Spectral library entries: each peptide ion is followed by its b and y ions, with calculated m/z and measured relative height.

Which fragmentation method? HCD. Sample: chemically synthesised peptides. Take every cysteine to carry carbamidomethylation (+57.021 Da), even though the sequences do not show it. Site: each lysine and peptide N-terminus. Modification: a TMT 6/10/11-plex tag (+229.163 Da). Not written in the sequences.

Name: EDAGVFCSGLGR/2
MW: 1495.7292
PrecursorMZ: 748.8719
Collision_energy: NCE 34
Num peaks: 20
175.119 400 y1
232.140 30 y2
359.213 390 b1
402.246 160 y4
474.240 999 b2
489.278 150 y5
545.277 160 b3
602.298 250 b4
701.367 679 b5
796.377 170 y7
848.435 350 b6
895.445 60 y8
952.467 160 y9
1008.466 50 b7
1023.504 749 y10
1095.498 60 b8
1138.531 240 y11
1152.519 150 b9
1265.603 50 b10
1322.625 100 b11

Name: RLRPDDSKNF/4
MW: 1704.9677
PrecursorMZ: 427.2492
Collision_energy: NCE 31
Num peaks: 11
166.086 999 y1
289.850 629 b5+++
328.193 589 b6+++
357.203 120 b7+++
434.272 210 b5++
476.289 549 b8+++
491.785 160 b6++
514.304 959 b9+++
535.301 120 b7++
724.419 180 y4
839.446 70 y5

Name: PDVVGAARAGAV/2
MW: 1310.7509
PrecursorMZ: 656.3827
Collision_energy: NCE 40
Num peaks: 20
118.086 80 y1
189.123 70 y2
317.182 20 y4
442.250 999 b2
473.283 40 y5
498.295 150 b8++
533.814 10 b9++
541.318 330 b3
544.320 40 y6
562.325 40 b10++
597.843 50 b11++
615.357 40 y7
640.387 240 b4
672.379 250 y8
697.408 290 b5
768.445 340 b6
771.447 370 y9
839.482 160 b7
870.516 729 y10
985.543 110 y11

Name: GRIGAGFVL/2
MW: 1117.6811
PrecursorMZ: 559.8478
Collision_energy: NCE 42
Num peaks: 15
132.102 310 y1
231.170 362 y2
287.192 52 b1
307.203 69 b4++
342.721 69 b5++
371.232 844 b6++
443.293 121 b2
444.766 999 b7++
494.301 224 b8++
613.398 34 b4
684.435 52 b5
741.457 431 b6
832.504 34 y8
888.525 396 b7
987.594 17 b8

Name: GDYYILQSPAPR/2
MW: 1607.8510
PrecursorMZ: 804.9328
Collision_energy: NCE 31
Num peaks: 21
175.119 130 y1
272.172 150 y2
287.192 120 b1
402.219 999 b2
440.262 220 y4
441.264 40 y8++
527.294 190 y5
565.282 280 b3
655.352 170 y6
728.345 380 b4
768.436 380 y7
841.429 519 b5
881.520 230 y8
954.513 370 b6
1044.584 290 y9
1082.572 410 b7
1169.604 400 b8
1207.647 829 y10
1322.674 120 y11
1337.694 210 b10
1434.747 60 b11

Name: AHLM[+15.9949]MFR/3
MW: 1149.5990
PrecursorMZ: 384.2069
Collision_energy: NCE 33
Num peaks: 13
175.119 150 y1
219.637 280 b2++
276.179 110 b3++
301.207 450 b1
322.187 110 y2
349.696 80 b4++
415.217 10 b5++
425.707 20 y6++
438.266 999 b2
453.228 240 y3
551.350 60 b3
600.263 90 y4
713.347 10 y5

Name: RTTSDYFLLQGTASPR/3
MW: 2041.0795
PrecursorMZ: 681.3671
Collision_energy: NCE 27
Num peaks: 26
175.119 60 y1
272.172 80 y2
358.688 70 y7++
359.204 80 y3
395.716 909 b5++
415.230 50 y8++
430.241 90 y4
477.248 140 b6++
531.289 120 y5
550.782 480 b7++
588.310 679 y6
607.324 999 b8++
663.866 819 b9++
716.369 629 y7
727.896 460 b10++
756.406 110 b11++
790.426 60 b5
806.930 60 b12++
829.453 330 y8
842.449 50 b13++
942.537 210 y9
953.489 70 b6
1100.557 70 b7
1213.641 60 b8
1252.668 90 y11
1326.725 50 b9

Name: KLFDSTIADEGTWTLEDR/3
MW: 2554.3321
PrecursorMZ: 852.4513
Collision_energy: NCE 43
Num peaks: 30
175.119 549 y1
290.146 240 y2
294.218 150 b1++
350.760 140 b2++
419.188 60 y3
424.294 110 b3++
481.807 999 b4++
525.323 300 b5++
532.273 70 y4
575.847 330 b6++
587.428 150 b1
632.389 90 b7++
633.320 110 y5
667.908 40 b8++
700.512 40 b2
725.421 160 b9++
789.943 20 b10++
818.453 30 b11++
819.400 90 y6
847.581 20 b3
920.447 30 y7
962.608 150 b4
977.469 150 y8
1049.640 40 b5
1106.511 130 y9
1150.687 40 b6
1221.538 60 y10
1292.575 90 y11
1405.659 30 y12
1593.739 20 y14

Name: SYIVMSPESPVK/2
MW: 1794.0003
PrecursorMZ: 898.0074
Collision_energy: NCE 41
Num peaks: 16
317.202 549 b1
376.276 589 y1
475.344 70 y2
480.266 999 b2
572.397 410 y3
593.350 799 b3
659.429 220 y4
692.418 569 b4
788.472 30 y5
823.459 190 b5
885.524 180 y6
910.491 110 b6
972.556 60 y7
1103.597 30 y8
1136.586 20 b8
1202.665 30 y9

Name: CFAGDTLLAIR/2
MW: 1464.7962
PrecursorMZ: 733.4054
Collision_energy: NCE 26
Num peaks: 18
175.119 420 y1
288.203 40 y2
359.240 50 y3
390.201 310 b1
472.324 30 y4
537.269 130 b2
608.306 150 b3
665.328 40 b4
686.456 969 y6
780.355 999 b5
858.504 170 y8
881.402 130 b6
929.541 170 y9
994.487 200 b7
1076.610 270 y10
1107.571 190 b8
1178.608 280 b9
1291.692 230 b10

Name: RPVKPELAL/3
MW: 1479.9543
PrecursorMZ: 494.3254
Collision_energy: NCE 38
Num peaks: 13
132.102 508 y1
193.639 143 b1++
203.139 333 y2
386.271 159 b1
450.292 63 y6++
470.329 301 b4++
542.318 111 y5
548.352 111 y8++
582.393 63 b3
583.377 999 b6++
639.919 460 b7++
675.437 222 b8++
1095.698 79 y8

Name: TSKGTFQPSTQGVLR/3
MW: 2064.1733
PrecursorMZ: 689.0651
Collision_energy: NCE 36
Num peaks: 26
175.119 450 y1
331.218 100 b1
388.258 50 b3++
416.768 50 b4++
429.246 50 y8++
444.293 100 y4
467.292 250 b5++
540.826 300 b6++
572.352 50 y5
604.856 999 b7++
673.399 100 y6
696.898 100 b9++
747.422 100 b10++
760.431 100 y7
811.451 100 b11++
824.473 50 y13++
839.962 250 b12++
857.484 949 y8
867.989 150 y14++
889.496 100 b13++
946.038 200 b14++
985.543 150 y9
1080.645 50 b6
1132.611 100 y10
1208.704 100 b7
1290.680 100 y12